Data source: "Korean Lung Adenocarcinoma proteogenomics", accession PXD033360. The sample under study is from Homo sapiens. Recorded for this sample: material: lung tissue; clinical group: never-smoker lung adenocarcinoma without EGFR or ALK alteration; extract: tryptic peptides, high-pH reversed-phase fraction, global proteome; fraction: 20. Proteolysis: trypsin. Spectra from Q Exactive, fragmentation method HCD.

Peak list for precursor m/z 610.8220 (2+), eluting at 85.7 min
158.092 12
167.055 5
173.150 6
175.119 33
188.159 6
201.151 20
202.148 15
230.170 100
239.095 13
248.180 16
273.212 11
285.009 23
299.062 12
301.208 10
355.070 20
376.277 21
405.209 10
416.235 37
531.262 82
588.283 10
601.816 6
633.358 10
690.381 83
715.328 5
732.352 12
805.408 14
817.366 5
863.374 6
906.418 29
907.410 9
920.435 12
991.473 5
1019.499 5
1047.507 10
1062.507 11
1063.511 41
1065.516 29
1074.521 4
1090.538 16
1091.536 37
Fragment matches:
mz,ion
376.277,y1
633.358,y3
690.381,y4
805.408,y5
920.435,y6
301.208,b1
416.235,b2
531.262,b3
588.283,b4
273.212,a1
601.816,precursor-H2O++
230.170,tag ion
Top candidate: (tmt)-ADDGPC(cam)K(tmt)
Probability correct: 0.99
Mods: a TMT 6/10/11-plex tag on the N-terminus, carbamidomethylation on C6 and a TMT 6/10/11-plex tag on K7 | Elemental formula: C45[13C]8H87N11[15N]2O17S | Error: +1.8 ppm | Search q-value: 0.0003 | From protein: Tissue factor pathway inhibitor (TFPI, P10646) | Location: 58-64 | Observed mass: 1219.629 Da | Order not shown by the fragments: P5-C6